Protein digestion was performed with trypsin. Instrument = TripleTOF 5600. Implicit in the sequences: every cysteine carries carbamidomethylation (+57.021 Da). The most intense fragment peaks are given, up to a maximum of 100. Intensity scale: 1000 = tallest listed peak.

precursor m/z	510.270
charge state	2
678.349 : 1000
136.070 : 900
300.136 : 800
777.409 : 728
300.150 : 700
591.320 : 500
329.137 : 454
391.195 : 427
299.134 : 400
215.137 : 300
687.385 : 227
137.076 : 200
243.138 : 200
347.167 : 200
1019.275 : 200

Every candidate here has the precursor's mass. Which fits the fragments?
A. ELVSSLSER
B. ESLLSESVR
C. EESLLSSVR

ELVSSLSER, option A. b and y ions with a match: 5 for A, 0 for B and 0 for C.

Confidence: secure
Annotation: 215.14 (a2+), 243.14 (b2+), 391.20 (y3+), 591.32 (y5+), 678.35 (y6+), 777.41 (y7+)